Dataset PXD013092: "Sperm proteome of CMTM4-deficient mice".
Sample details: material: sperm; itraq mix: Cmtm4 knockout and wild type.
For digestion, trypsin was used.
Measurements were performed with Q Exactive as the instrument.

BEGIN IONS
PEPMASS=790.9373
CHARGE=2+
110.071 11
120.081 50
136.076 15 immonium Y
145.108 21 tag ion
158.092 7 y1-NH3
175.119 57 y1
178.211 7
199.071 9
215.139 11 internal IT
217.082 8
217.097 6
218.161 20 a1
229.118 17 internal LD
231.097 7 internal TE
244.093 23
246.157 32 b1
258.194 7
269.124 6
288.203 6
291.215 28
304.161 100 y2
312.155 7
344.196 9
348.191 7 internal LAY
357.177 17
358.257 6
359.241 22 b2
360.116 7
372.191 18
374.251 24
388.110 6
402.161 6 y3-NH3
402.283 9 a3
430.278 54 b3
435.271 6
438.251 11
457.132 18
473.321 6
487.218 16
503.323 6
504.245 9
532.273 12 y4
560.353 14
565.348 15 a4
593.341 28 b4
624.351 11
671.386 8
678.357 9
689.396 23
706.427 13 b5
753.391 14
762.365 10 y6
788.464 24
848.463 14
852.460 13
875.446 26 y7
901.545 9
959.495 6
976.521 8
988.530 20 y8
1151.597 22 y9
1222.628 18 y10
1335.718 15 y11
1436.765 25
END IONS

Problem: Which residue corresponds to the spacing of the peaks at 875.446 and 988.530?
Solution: The residue matching the gap of 113.084 is leucine or isoleucine (L/I), residue mass 113.084.

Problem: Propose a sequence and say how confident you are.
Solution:
- (itraq4)-TLAYIITELDER (0.99)

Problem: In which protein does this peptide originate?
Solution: V-type proton ATPase subunit D (Atp6v1d, P57746), residues 183 to 194.

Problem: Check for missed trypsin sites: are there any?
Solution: Count: 0.